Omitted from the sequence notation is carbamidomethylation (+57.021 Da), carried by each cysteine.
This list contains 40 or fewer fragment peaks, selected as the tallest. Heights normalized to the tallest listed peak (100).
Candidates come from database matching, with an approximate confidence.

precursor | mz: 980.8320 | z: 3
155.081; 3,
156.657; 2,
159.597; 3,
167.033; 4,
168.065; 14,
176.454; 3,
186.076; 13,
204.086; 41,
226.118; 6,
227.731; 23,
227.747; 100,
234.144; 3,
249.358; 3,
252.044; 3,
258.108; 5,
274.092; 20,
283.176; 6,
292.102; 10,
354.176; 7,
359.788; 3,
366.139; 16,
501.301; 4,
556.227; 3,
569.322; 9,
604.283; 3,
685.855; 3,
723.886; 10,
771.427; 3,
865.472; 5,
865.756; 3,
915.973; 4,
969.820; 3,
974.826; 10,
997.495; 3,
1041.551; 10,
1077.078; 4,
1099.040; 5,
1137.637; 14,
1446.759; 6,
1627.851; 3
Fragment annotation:
- y2 +SK, 234.144
- y5 +PGL, 501.301
- y11, 1137.637
- y11(2+), 569.322
- y14 +PPD, 1446.759
- y14(2+), 723.886
- y20(2+), 1041.551
- y21(2+) +A, 1077.078
- b2 +QE, 258.108
- b5-NH3, 556.227
- precursor-H2O(3+), 974.826
- int PGK, 283.176
- int PQQ, 354.176
Possible peptides:
1. QELDSSQAPQQPGKPPDPGRPTQPGLSK (fairly confident)
Mods: none | Formula: C125H202N38O44 | Precursor mass error: +0.2 ppm | Bonds covered: 7 of 27 | Neutral mass: 2939.474 Da

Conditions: The peptides result from digestion with trypsin. Peptide fragmentation: HCD.